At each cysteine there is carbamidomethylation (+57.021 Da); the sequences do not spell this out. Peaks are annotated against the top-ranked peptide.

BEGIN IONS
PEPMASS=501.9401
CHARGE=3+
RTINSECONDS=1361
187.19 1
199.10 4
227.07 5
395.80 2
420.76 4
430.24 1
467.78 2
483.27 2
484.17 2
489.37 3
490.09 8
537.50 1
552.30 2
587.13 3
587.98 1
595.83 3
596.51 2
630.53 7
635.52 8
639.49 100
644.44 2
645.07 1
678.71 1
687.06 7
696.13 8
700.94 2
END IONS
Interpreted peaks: 199.10: a2; 227.07: b2; 395.80: y7 2+; 595.83: y11 2+; 639.49: y12 2+; 696.13: y13 2+
Assignment: ILSSAIEGSDKVER
Chance of being right: 90%
PTMs: none
Chemical formula: C63H110N18O24
Precursor mass error: +2.9 ppm
Bond coverage: 4 of 13
Order taken from the database: S4-E7, G8-R14

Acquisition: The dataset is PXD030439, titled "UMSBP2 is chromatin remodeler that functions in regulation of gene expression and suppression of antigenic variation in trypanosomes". The sample is from Trypanosoma brucei. The study examines whether the Trypanosoma brucei zinc-finger protein UMSBP2 acts as a chromatin remodeler. Proteins binding UMSBP2 were captured from cell lysate on an affinity column carrying UMSBP2, eluted with high salt, separated by SDS-PAGE, and gel bands were identified by LC-MS/MS. Sample details: material: cell lysate; treatment: affinity pull-down with TbUMSBP2 bait; extract: high-salt eluate, SDS-PAGE gel band, tryptic digest. Protease: trypsin. Run on LTQ Orbitrap, fragmented with CID. Low-resolution MS/MS; allow 0.5 m/z on fragment masses.